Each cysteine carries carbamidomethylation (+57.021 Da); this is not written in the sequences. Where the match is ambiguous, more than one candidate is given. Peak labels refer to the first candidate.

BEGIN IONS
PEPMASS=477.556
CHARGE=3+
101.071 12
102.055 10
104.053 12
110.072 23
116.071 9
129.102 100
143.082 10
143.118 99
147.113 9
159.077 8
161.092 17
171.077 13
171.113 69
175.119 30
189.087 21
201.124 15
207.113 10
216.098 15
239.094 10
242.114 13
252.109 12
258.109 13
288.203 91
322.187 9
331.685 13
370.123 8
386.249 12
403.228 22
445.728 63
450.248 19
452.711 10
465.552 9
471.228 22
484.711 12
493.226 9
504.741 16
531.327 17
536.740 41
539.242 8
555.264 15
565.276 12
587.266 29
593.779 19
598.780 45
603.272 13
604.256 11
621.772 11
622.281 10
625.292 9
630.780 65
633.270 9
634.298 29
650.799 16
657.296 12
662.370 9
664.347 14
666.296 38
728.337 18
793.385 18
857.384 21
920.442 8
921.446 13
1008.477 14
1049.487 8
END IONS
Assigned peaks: 175.119 [y1+], 450.248 [y3+], 565.276 [y4+], 728.337 [y5+], 857.384 [y6+], 493.226 [y7++], 536.740 [y8++], 587.266 [y9++], 630.780 [y10++], 666.296 [y11++], 171.113 [b2+], 555.264 [b10++], 386.249 [y3-CH4SO+], 664.347 [y5-CH4SO+], 793.385 [y6-CH4SO+], 921.446 [y7-CH4SO+], 484.711 [y7-NH3++], 1008.477 [y8-CH4SO+], 504.741 [y8-CH4SO++], 598.780 [y10-CH4SO++], 621.772 [y10-H2O++], 634.298 [y11-CH4SO++], 657.296 [y11-H2O++], 143.118 [a2+], 101.071 [imm(Q)], 102.055 [imm(E)], 104.053 [imm(M)], 622.281 [y10-H2O++ isotope]
Ranking:
1. VASTSQEYDKM(ox)R	very strong
Modifications: oxidation on M11; Molecular formula: C58H95N17O23S; Bond coverage: 11 of 11; Protein match: Cyclin-G-associated kinase (GAK, O14976); Species: Homo sapiens

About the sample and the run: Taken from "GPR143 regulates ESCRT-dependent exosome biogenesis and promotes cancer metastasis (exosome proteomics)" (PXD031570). Origin (species): Homo sapiens. Experimental condition: strain: MCF7; material: exosomes. The instrument in this experiment was Q Exactive.